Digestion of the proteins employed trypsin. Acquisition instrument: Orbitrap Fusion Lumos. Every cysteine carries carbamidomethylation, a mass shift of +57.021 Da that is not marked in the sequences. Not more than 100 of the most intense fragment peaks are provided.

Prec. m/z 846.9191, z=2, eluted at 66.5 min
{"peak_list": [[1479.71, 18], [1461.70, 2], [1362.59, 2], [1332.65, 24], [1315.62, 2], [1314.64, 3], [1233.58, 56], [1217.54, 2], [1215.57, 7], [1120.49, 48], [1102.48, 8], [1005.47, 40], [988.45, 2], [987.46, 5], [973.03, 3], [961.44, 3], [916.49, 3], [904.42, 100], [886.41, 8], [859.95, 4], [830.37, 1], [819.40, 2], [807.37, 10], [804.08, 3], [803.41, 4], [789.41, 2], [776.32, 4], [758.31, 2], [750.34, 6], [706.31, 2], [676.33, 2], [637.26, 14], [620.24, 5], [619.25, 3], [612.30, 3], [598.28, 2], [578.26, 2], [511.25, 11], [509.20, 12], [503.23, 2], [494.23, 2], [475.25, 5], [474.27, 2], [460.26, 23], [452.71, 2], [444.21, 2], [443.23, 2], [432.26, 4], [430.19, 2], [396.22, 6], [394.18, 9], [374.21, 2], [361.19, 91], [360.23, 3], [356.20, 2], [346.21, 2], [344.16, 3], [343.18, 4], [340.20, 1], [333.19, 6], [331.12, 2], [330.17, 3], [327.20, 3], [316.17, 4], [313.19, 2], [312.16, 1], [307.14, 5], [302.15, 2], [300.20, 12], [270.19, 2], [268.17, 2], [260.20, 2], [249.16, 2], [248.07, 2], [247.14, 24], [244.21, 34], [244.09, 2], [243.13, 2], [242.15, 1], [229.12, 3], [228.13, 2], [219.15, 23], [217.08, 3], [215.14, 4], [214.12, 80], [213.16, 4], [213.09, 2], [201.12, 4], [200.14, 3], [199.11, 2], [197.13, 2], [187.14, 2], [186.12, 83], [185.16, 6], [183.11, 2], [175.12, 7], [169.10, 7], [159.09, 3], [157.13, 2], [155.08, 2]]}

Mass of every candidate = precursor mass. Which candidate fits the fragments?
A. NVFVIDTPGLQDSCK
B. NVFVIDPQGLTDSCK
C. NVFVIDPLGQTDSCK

Option: A; peptide: NVFVIDTPGLQDSCK. Counting the matched b and y ions gives 17 for A, 12 for B and 12 for C.

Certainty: 0.99
Peak labels:
155.08 internal PG
185.16 internal VI-CO
186.12 a2
199.11 internal TP
201.12 internal ID-CO
213.16 internal VI
214.12 b2
217.08 internal DT
219.15 internal VF-CO
229.12 internal ID
242.15 internal LQ
244.09 internal QD
247.14 internal VF
248.07 internal SC
268.17 internal PGL
307.14 y2
312.16 internal IDT-H2O
330.17 internal IDT
331.12 internal QDS
333.19 a3
343.18 b3-H2O
344.16 b3-NH3
346.21 internal VFV
360.23 internal FVI
361.19 b3
394.18 y3
396.22 internal PGLQ
432.26 a4
443.23 b4-NH3
444.21 internal LQDS
452.71 y8 2+
460.26 b4
475.25 internal FVID
494.23 y9-H2O 2+
503.23 y9 2+
509.20 y4
511.25 internal PGLQD
598.28 internal PGLQDS
619.25 y5-H2O
620.24 y5-NH3
637.26 y5
750.34 y6
807.37 y7
886.41 y8-H2O
904.42 y8
987.46 y9-H2O
988.45 y9-NH3
1005.47 y9
1102.48 y10-H2O
1120.49 y10
1215.57 y11-H2O
1233.58 y11
1314.64 y12-H2O
1315.62 y12-NH3
1332.65 y12
1461.70 y13-H2O
1479.71 y13